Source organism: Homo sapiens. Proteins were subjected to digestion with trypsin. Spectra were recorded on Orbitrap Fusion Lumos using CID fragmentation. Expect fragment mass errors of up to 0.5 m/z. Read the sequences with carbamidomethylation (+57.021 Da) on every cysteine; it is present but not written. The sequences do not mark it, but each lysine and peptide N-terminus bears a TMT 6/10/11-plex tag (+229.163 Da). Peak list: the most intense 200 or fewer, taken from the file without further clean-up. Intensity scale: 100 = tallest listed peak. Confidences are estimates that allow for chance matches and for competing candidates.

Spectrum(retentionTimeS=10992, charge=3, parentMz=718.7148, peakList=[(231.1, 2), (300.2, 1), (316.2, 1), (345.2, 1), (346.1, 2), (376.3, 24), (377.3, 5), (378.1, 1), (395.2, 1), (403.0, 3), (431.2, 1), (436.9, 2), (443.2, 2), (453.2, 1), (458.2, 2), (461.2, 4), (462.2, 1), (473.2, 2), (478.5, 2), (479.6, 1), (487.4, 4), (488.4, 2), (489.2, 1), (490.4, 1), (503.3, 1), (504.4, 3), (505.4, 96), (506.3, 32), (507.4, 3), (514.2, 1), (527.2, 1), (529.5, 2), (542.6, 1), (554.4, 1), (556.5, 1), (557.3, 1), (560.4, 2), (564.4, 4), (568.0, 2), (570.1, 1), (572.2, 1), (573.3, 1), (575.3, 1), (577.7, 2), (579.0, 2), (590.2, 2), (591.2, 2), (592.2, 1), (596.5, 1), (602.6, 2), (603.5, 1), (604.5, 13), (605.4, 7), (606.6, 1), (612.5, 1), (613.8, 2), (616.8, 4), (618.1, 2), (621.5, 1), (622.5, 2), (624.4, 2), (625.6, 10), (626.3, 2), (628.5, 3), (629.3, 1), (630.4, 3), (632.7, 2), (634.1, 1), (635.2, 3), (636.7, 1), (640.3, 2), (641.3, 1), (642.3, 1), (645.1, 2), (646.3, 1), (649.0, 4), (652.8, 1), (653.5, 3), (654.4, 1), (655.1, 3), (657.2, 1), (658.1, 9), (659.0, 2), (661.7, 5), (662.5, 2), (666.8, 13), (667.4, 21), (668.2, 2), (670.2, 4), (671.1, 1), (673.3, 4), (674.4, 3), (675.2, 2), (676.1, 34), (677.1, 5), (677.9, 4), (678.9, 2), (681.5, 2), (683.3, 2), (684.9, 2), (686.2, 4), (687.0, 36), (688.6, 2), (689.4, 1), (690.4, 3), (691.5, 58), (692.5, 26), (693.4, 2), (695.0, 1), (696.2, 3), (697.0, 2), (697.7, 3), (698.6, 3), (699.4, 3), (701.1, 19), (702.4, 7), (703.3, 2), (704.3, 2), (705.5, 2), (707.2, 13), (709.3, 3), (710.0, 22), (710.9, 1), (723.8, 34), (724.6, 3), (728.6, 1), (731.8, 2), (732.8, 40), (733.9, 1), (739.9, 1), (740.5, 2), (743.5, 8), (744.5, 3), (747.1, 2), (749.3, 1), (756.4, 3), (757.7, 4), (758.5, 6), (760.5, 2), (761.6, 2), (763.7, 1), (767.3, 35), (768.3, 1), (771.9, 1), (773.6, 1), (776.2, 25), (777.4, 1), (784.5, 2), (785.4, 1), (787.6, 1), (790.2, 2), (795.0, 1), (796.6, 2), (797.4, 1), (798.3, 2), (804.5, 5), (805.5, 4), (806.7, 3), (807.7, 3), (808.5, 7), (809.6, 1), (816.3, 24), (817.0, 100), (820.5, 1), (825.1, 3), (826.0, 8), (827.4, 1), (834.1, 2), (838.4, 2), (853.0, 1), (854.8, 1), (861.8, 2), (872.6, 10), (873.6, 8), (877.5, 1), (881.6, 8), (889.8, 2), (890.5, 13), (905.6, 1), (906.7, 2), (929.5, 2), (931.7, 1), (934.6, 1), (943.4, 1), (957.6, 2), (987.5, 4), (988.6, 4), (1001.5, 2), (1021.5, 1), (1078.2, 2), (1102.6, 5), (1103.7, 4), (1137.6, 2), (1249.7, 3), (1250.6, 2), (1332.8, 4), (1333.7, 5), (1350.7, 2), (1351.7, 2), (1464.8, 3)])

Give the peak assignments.
376.3 y1 | 377.3 y1 iso1 | 505.4 y2 | 506.3 y2 iso1 | 604.5 y3 | 625.6 b9²⁺ | 630.4 b4 | 666.8 b10-H2O²⁺ | 676.1 b10²⁺ | 691.5 y4 | 692.5 y4 iso1 | 732.8 b11²⁺ | 743.5 b5 | 744.5 b5 iso1 | 776.2 b12²⁺ | 804.5 y5 | 816.3 b13-H2O²⁺ | 872.6 b6 | 987.5 b7 | 1102.6 b8 | 1103.7 b8 iso1 | 1249.7 b9 | 1250.6 b9 iso1 | 1350.7 b10 | 1351.7 b10 iso1

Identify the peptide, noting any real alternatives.
ALDTLEDDM(ox)TISVEK
Estimated confidence: very high, 99%

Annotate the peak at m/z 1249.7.
m/z 1249.7 corresponds to b9, i.e. the first 9 residues (ALDTLEDDM), charge 1+.

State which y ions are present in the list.
y1, y2, y3, y4 and y5.

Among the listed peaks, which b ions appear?
b4, b5, b6, b7, b8, b9, b10, b11 and b12.

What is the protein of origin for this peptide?
Squalene synthase (FDFT1, P37268), residues 78 to 92.